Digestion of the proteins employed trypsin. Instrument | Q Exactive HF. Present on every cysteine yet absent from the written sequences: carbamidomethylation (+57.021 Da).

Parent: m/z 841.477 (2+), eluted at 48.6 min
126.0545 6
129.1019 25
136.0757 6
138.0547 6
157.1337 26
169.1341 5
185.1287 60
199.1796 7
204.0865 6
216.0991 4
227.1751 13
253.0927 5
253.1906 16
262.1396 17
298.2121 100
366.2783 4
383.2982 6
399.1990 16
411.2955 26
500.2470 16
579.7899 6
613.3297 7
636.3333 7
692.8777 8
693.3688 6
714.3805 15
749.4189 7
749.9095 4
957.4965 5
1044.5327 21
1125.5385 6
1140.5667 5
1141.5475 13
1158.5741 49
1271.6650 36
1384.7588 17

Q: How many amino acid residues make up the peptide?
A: It has 15 residues.

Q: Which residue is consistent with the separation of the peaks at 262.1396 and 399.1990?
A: Here the gap is 137.0594, a match for histidine (H) with its residue mass of 137.0589.

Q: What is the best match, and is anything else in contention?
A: ALLLLNSDKTLTHDK
Confidence: near certain, 99%

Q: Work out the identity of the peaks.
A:
* 129.1019 = y1-H2O
* 157.1337 = a2
* 185.1287 = b2
* 199.1796 = int. LL-CO
* 227.1751 = int. LL
* 253.0927 = int. HD
* 262.1396 = y2
* 298.2121 = b3
* 399.1990 = y3
* 411.2955 = b4
* 500.2470 = y4
* 579.7899 = y10++
* 613.3297 = y5
* 636.3333 = y11++
* 692.8777 = y12++
* 714.3805 = y6
* 749.4189 = y13++
* 957.4965 = y8
* 1044.5327 = y9
* 1140.5667 = y10-H2O
* 1141.5475 = y10-NH3
* 1158.5741 = y10
* 1271.6650 = y11
* 1384.7588 = y12

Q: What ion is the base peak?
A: What appears at m/z 298.2121 is b3, namely the first 3 residues (ALL), charge 1+.

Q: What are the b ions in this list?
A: b2, b3 and b4.

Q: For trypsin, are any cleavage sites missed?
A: It contains 1, located after K9.